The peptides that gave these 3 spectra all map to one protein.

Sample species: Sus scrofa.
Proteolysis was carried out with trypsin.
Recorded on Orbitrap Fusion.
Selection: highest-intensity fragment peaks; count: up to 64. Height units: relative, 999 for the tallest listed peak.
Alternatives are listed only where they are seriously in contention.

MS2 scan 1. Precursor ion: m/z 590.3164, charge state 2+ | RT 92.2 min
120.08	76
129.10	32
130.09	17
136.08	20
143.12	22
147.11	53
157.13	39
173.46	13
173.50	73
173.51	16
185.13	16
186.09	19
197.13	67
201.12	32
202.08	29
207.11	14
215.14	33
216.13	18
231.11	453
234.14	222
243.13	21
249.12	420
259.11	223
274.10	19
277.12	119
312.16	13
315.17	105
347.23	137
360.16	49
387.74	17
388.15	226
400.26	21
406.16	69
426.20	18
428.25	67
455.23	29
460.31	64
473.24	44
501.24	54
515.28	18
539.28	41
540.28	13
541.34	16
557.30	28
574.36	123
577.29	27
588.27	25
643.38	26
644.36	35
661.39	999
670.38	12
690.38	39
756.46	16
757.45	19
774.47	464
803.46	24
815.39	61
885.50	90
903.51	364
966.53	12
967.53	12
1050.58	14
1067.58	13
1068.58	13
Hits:
- EFEISNLLSK [99%]
Peak annotations:
immonium F 120.08
y1-18 129.10
y1-17 130.09
y1 147.11
IS internal 201.12
SN internal 202.08
EI-28 internal 215.14
y2-18 216.13
y2 234.14
EI internal 243.13
a2 249.12
b2-18 259.11
b2 277.12
ISN internal 315.17
y3 347.23
y7^2 387.74
b3-18 388.15
b3 406.16
ISNL internal 428.25
y4 460.31
b4-18 501.24
y5 574.36
b5-18 588.27
y6-18 643.38
y6-17 644.36
y6 661.39
y7-18 756.46
y7-17 757.45
y7 774.47
b7-18 815.39
y8-18 885.50
y8 903.51
y9 1050.58

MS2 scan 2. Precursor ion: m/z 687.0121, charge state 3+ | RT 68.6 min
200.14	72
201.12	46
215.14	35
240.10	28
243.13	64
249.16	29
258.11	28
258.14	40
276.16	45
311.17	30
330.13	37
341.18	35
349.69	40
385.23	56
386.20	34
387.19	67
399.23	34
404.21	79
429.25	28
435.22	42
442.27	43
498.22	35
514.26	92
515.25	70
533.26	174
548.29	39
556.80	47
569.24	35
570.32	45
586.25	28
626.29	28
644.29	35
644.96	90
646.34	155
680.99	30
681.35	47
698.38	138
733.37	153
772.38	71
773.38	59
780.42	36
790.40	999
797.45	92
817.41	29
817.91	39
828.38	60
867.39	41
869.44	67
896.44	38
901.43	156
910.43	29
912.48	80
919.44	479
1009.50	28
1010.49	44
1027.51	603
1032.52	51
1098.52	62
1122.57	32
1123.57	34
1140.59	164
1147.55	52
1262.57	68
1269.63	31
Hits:
- AKLEQQVDDLEGSLEQEK [99%]
Peak annotations:
b2 200.14
SL internal 201.12
LE-28 internal 215.14
EQ-18 internal 240.10
LE internal 243.13
EQ internal 258.11
y2-18 258.14
y2 276.16
VDD internal 330.13
b6-17^2 341.18
b6^2 349.69
y3-18 386.20
y3-17 387.19
b7^2 399.23
y3 404.21
b4 442.27
b9^2 514.26
y4-18 515.25
y4 533.26
b5 570.32
y5 646.34
b6 698.38
y6 733.37
y7-18 772.38
y7 790.40
b7 797.45
y8-18 901.43
b8 912.48
y8 919.44
b9-18 1009.50
b9 1027.51
y9 1032.52
b10-18 1122.57
b10-17 1123.57
b10 1140.59
y10 1147.55
y11 1262.57
b11 1269.63

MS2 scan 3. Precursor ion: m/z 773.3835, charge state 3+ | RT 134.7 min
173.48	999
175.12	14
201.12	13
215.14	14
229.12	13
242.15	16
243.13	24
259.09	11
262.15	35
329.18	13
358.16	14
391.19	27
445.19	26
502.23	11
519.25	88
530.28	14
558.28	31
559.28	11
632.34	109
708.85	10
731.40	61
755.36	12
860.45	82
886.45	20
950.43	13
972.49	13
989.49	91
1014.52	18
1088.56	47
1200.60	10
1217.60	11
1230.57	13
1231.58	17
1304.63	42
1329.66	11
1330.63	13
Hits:
- LESDISQLQSEVEEVIQESR [99%]
Peak annotations:
y1 175.12
IS internal 201.12
a2 215.14
DI internal 229.12
QL internal 242.15
b2 243.13
EE internal 259.09
y2 262.15
ISQ internal 329.18
EVE internal 358.16
y3 391.19
b4 445.19
y4-17 502.23
y4 519.25
a5 530.28
b5 558.28
y5 632.34
y6 731.40
b7-18 755.36
y7 860.45
b8 886.45
y8 989.49
b9 1014.52
y9 1088.56
y10 1217.60
b11 1230.57
b11+i 1231.58
y11 1304.63
b12 1329.66

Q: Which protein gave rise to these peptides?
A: Myosin heavy chain 8 (MYH8, A0A8W4FM10).